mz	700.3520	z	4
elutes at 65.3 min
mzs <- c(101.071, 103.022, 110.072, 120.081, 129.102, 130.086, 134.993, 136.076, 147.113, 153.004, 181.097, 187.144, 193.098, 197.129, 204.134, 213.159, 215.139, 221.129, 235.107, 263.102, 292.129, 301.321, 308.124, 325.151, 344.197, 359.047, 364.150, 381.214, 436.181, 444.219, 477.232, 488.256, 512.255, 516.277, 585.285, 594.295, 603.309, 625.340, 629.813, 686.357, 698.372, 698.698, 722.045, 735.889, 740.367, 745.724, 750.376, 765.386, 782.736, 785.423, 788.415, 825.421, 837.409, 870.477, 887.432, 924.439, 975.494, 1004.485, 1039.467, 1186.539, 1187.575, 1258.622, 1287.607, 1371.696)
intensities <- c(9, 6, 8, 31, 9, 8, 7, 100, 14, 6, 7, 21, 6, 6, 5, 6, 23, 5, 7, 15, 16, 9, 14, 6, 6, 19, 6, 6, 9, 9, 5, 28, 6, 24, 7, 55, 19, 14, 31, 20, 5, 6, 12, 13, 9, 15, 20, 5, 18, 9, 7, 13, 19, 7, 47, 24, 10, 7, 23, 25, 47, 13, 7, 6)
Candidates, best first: {"SGYQQAASEHGLVVIAPDTSPRGCNIK": "confident"}
Chemical formula: C119H192N36O40S
Calculated monoisotopic mass: 2797.3817 Da
Precursor mass error: -1.0 ppm
Cleavages seen: 12 of 26
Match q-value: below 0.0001
Organism: Mus musculus
Precursor neutral mass: 2797.379 Da
Residues the ladder does not order: S1-Y3, A7-H10, G11-L12, P17-D18, T19-I26
What each peak is: {"imm(Q)": 101.071, "imm(H)": 110.072, "y1-H2O+": 129.102, "y1-NH3+": 130.086, "imm(Y)": 136.076, "y1+": 147.113, "internal LV": 213.159, "internal YQ": 292.129, "b3+": 308.124, "b4+": 436.181, "y9++": 488.256, "y11-H2O++": 585.285, "y11++": 594.295, "y12++": 629.813, "y13++": 686.357, "y21+++": 722.045, "y14++": 735.889, "y22+++": 745.724, "y15++": 785.423, "y23+++": 788.415, "y17++": 870.477, "y11+": 1187.575, "y12+": 1258.622, "y13+": 1371.696}
Likely co-fragmented peptide: LTFDSSFSPNTGK, charge 2, m/z 700.83; its peaks: y2+ 204.134, b2+ 215.139, b4+ 477.232, y5+ 516.277, y6+ 603.309, y7+ 750.376, y8+ 837.409, y9+ 924.439, y10+ 1039.467, y11+ 1186.539

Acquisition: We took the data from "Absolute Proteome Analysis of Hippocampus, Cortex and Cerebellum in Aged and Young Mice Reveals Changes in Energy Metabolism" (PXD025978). Sample species: Mus musculus. Sample conditions: strain: C57BL/10J; extract: SDS lysate, MED FASP LysC and trypsin digest. The protease here was trypsin. Recorded with HCD fragmentation (instrument: Q Exactive HF).